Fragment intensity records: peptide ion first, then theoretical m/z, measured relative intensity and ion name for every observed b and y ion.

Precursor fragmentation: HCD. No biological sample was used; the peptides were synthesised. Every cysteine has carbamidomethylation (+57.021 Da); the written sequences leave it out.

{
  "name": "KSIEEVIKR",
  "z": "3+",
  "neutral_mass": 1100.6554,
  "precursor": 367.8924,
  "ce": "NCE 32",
  "ions": [[175.119,639,"y1+"],[208.653,80,"y3++"],[216.134,20,"b2+"],[258.187,100,"y4++"],[303.214,669,"y2+"],[322.708,40,"y5++"],[329.218,50,"b3+"],[387.229,120,"y6++"],[416.298,979,"y3+"],[443.771,90,"y7++"],[458.261,70,"b4+"],[487.287,170,"y8++"],[515.366,470,"y4+"],[587.304,90,"b5+"],[644.409,509,"y5+"],[686.372,30,"b6+"],[773.452,999,"y6+"],[886.536,10,"y7+"]]
}

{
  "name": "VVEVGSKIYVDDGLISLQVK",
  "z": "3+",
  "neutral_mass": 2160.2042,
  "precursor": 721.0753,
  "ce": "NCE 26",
  "ions": [[147.113,90,"y1+"],[199.144,470,"b2+"],[246.181,30,"y2+"],[328.187,260,"b3+"],[344.224,30,"y6++"],[374.240,70,"y3+"],[427.255,40,"b4+"],[487.324,80,"y4+"],[574.356,559,"y5+"],[681.351,140,"b13++"],[687.440,589,"y6+"],[800.524,40,"y7+"],[812.488,100,"b8+"],[839.475,70,"y15++"],[857.545,130,"y8+"],[867.985,440,"y16++"],[917.520,400,"y17++"],[972.572,100,"y9+"],[982.041,999,"y18++"],[1031.575,80,"y19++"],[1087.599,230,"y10+"],[1186.668,70,"y11+"],[1349.731,120,"y12+"],[1361.695,130,"b13+"],[1462.815,40,"y13+"],[1474.779,50,"b14+"]]
}

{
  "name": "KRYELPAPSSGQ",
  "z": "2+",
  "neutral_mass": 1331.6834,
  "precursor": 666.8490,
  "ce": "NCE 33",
  "ions": [[147.076,549,"y1+"],[204.098,250,"y2+"],[285.203,40,"b2+"],[291.130,200,"y3+"],[378.162,70,"y4+"],[394.227,70,"b6++"],[429.745,110,"b7++"],[448.267,10,"b3+"],[475.215,999,"y5+"],[478.272,90,"b8++"],[521.788,70,"b9++"],[546.252,80,"y6+"],[565.304,50,"b10++"],[577.309,220,"b4+"],[593.814,60,"b11++"],[643.305,200,"y7+"],[690.393,380,"b5+"],[756.389,30,"y8+"],[787.446,90,"b6+"],[858.483,739,"b7+"],[955.536,10,"b8+"],[1042.568,60,"b9+"],[1129.600,30,"b10+"],[1186.621,90,"b11+"]]
}

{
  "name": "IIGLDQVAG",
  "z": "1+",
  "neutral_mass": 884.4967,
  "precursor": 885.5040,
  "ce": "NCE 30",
  "ions": [[147.076,120,"y2+"],[227.175,539,"b2+"],[284.197,999,"b3+"],[374.203,130,"y4+"],[397.281,200,"b4+"],[512.308,410,"b5+"],[640.366,410,"b6+"],[739.435,400,"b7+"],[810.472,110,"b8+"]]
}

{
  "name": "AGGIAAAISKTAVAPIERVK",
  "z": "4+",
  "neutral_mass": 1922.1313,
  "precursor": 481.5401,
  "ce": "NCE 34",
  "ions": [[129.066,300,"b2+"],[147.113,60,"y1+"],[186.087,170,"b3+"],[246.181,10,"y2+"],[299.171,140,"b4+"],[322.708,20,"y5++"],[370.208,80,"b5+"],[371.235,999,"y6++"],[402.282,80,"y3+"],[406.753,210,"y7++"],[441.246,80,"b6+"],[456.287,20,"y8++"],[471.293,80,"y13+++"],[494.972,30,"y14+++"],[512.283,30,"b7+"],[518.651,60,"y15+++"],[531.325,270,"y4+"],[542.330,140,"y10++"],[606.377,80,"y11++"],[625.367,50,"b8+"],[644.409,240,"y5+"],[649.893,190,"y12++"],[706.435,130,"y13++"],[741.462,979,"y6+"],[741.954,240,"y14++"],[777.472,180,"y15++"],[812.499,300,"y7+"],[812.991,200,"y16++"],[911.567,110,"y8+"],[941.541,40,"b11+"],[982.604,80,"y9+"],[1012.579,10,"b12+"],[1083.652,140,"y10+"],[1211.747,10,"y11+"],[1298.779,30,"y12+"]]
}

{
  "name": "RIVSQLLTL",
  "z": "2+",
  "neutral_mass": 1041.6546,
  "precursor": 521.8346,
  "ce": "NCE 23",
  "ions": [[132.102,90,"y1+"],[233.150,859,"y2+"],[292.679,10,"b5++"],[346.234,60,"y3+"],[349.221,200,"b6++"],[369.261,50,"b3+"],[405.763,300,"b7++"],[456.293,829,"b4+"],[459.318,10,"y4+"],[584.352,160,"b5+"],[697.436,549,"b6+"],[810.520,999,"b7+"],[911.567,140,"b8+"]]
}

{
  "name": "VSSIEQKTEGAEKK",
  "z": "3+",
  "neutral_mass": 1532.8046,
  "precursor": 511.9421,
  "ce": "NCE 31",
  "ions": [[147.113,70,"y1+"],[187.108,170,"b2+"],[274.140,10,"b3+"],[275.208,80,"y2+"],[404.250,10,"y3+"],[445.751,20,"y8++"],[509.780,50,"y9++"],[532.309,80,"y5+"],[565.788,90,"b11++"],[574.301,200,"y10++"],[630.843,140,"y11++"],[661.352,40,"y6+"],[674.359,679,"y12++"],[694.357,20,"b13++"],[717.875,999,"y13++"],[762.399,80,"y7+"],[890.494,40,"y8+"],[1018.553,30,"y9+"],[1147.595,30,"y10+"]]
}